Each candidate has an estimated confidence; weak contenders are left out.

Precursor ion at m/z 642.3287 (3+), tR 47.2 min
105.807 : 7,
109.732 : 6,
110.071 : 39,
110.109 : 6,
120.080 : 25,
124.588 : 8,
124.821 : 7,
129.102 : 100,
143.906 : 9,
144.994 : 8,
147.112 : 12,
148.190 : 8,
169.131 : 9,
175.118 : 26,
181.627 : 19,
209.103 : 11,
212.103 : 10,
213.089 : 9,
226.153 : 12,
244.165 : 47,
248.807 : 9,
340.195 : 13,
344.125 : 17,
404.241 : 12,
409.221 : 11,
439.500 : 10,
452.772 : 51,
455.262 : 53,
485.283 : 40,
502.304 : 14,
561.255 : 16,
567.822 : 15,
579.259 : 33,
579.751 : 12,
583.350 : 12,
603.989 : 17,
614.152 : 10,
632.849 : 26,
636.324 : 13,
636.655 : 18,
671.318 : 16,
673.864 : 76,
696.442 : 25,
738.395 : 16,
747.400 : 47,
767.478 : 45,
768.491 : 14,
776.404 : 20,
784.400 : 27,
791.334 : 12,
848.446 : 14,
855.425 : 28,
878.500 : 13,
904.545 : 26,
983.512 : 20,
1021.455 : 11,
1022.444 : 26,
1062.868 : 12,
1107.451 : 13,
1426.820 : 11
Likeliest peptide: DGMKFPDMVHALKPNPK (high, 99%)
PTMs: none | Formula: C86H137N23O23S2 | Matched intensity: 66% | Cleavages seen: 13 of 16 | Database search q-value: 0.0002 | Observed mass: 1923.964 Da
Matched peaks: 129.10 -> y1-H2O; 673.86 -> y12++; 455.26 -> y4; 452.77 -> y8++; 244.17 -> y2; 747.40 -> y13++; 767.48 -> y7; 110.07 -> imm. H; 579.26 -> b5; 784.40 -> b14++; 904.55 -> y8; 120.08 -> imm. F; 696.44 -> y6; 636.66 -> prec-NH3+++; 603.99 -> y16+++; 344.13 -> internal PDM; 738.40 -> y13-H2O++; 561.26 -> b5-H2O; 567.82 -> y10++; 502.30 -> y9++; 636.32 -> prec-H2O+++; 340.20 -> y3-H2O; 147.11 -> y1; 583.35 -> y5; 791.33 -> b7; 226.15 -> y2-H2O; 579.75 -> b10++; 1021.46 -> b9; 209.10 -> internal HA; 212.10 -> internal PN

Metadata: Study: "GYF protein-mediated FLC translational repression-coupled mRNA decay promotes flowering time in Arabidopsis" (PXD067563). Sample from Arabidopsis thaliana. Experimental condition: material: seedlings; time: 1 week old; genotype: gyf-1 complemented with pGYF1-GYF1-GFP; treatment: GFP-Trap pull-down; extract: GFP-Trap immunoprecipitate, on-bead digest. The digesting enzyme was trypsin. Fragment spectra were generated by HCD and measured on Orbitrap Eclipse.